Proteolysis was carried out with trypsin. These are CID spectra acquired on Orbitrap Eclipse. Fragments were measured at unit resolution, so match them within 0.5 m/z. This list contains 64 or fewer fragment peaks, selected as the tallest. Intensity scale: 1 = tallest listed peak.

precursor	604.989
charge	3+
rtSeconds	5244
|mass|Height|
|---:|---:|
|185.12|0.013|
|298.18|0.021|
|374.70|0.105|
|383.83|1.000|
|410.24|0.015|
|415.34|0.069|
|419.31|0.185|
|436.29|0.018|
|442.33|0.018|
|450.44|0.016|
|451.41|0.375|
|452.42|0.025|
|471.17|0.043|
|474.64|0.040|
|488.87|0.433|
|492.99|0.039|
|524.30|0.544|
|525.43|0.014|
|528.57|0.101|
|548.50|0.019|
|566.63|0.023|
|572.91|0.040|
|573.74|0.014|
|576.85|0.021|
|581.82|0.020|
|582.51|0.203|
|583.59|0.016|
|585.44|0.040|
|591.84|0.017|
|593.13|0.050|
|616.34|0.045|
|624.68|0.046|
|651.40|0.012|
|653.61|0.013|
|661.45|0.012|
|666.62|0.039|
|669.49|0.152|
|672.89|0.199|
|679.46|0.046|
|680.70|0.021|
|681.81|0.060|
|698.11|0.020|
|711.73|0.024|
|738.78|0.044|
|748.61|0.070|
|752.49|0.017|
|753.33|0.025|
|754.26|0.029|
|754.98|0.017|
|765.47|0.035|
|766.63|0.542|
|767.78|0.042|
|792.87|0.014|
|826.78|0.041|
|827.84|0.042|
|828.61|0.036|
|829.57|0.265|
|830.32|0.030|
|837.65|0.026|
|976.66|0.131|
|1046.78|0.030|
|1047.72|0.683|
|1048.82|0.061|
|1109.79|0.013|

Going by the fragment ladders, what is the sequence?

A neutral mass of 1811.945 Da follows from the precursor at m/z 604.989 with charge 3+.

With water plus a proton (19.018) as the starting point, the y ladder from the C-terminus reads:
y1 451.41: +432.39 = K(+304.21)
y2 582.51: +131.10 = M
y3 669.49: +86.98 = S
y4 766.63: +97.14 = P
y5 837.65: +71.02 = A
The last y ion falls 975.30 short of MH+, which corresponds to an open gap

b series | from N-terminus | start H+ (1.007):
b? 666.62: +665.61 = an open gap
b? 829.57: +162.95 = Y
b? 976.66: +147.09 = F
b? 1047.72: +71.06 = A

Putting the steps together: (665.61 Da)YFAPSMK[+304.2071]. This is not a full sequence.

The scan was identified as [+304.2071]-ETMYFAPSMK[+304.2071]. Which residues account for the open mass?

665.61 Da is [+304.2071]-ETM, whose residues add up to 665.338.
Peptide mass: 1811.945 Da (calculated).

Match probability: 99%
Ions assigned: y4++ at 383.83, y5++ at 419.31, y1 at 451.41, y1 iso1 at 452.42, b5++ at 488.87, y6++ at 492.99, b6++ at 524.30, b7++ at 572.91, y2 at 582.51, y2 iso1 at 583.59, b3 at 666.62, y3 at 669.49, b9-H2O++ at 672.89, y4-H2O at 748.61, y4 at 766.63, y4 iso1 at 767.78, b4 at 829.57, y5 at 837.65, b5 at 976.66, b6 at 1047.72, b6 iso1 at 1048.82